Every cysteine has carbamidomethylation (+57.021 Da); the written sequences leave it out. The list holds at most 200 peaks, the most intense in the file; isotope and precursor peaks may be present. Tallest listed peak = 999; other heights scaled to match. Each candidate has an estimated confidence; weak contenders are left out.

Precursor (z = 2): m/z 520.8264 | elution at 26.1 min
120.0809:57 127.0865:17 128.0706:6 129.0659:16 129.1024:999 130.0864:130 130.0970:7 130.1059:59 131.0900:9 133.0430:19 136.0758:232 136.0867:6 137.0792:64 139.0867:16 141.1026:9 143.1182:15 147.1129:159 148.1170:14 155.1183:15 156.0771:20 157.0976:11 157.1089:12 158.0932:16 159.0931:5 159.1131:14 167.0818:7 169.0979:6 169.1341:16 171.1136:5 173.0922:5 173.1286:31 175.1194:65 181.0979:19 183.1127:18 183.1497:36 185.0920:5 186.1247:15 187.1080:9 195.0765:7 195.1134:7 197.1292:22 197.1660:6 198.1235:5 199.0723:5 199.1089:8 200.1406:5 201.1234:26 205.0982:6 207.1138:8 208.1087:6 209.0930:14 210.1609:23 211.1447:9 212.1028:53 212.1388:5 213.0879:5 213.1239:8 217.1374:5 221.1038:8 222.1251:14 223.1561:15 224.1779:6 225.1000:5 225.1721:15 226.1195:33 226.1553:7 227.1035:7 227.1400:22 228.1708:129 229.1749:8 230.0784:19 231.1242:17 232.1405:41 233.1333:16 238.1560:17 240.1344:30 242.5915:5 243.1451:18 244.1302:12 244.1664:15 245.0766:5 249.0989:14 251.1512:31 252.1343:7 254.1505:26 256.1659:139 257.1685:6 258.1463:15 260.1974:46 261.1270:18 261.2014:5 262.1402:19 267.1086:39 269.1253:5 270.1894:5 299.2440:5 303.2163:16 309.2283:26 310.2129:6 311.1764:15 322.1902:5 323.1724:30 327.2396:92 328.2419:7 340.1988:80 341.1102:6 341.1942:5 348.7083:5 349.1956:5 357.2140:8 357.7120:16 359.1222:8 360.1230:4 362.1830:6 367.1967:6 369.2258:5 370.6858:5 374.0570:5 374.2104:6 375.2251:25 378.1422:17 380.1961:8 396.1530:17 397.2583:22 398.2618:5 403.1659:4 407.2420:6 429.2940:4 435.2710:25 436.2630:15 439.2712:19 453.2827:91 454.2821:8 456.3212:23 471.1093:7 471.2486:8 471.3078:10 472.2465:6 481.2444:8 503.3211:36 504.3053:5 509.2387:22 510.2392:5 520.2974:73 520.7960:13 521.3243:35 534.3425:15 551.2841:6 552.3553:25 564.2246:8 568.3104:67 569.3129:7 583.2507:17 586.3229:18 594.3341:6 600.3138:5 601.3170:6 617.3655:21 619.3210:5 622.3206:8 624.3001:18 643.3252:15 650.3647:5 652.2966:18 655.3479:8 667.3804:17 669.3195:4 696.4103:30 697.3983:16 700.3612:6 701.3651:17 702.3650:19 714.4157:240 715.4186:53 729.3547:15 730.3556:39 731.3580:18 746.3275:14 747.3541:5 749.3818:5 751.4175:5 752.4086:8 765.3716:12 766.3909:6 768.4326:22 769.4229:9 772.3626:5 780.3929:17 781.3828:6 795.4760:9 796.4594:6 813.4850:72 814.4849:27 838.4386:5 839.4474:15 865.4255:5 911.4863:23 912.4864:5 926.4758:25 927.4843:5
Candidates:
1. VKVPNKLDK (firm, 99%)
Modifications: none
Theoretical neutral mass: 1039.6390 Da
Precursor mass error: -0.7 ppm
Intensity explained: 49%
Bond coverage: 7 of 8
Order not shown by the fragments: V1-K2
Marked peaks: y1 (147.1129), y2 (262.1402), y3 (375.2251), y4 (503.3211), y5 (617.3655), y6 (714.4157), y6²⁺ (357.7120), y7 (813.4850), y7²⁺ (407.2420), b2 (228.1708), b3 (327.2396), y1-H2O (129.1024), y1-NH3 (130.0864), y2-H2O (244.1302), y3-H2O (357.2140), y6-H2O (696.4103), y6-H2O²⁺ (348.7083), y6-NH3²⁺ (349.1956), y7-H2O (795.4760), y7-NH3 (796.4594), b2-H2O (210.1609), b2-NH3 (211.1447), b3-H2O (309.2283), b3-NH3 (310.2129), a3 (299.2440), internal PNK (340.1988), internal PNKL (453.2827), internal PNKLD (568.3104), y1-H2O+i (130.1059), y1-NH3+i (131.0900), y1+i (148.1170), b2+i (229.1749), b3+i (328.2419), internal PNKL+i (454.2821), internal PNKLD+i (569.3129), y6+i (715.4186), y7+i (814.4849)

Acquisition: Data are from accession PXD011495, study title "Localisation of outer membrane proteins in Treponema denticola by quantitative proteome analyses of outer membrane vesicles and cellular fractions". Source organism: Treponema denticola ATCC 35405. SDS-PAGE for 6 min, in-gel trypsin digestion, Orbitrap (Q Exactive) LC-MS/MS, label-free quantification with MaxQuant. Conditions of this sample: strain: ATCC 35405. The proteins had been digested by trypsin. These are HCD spectra acquired on Q Exactive.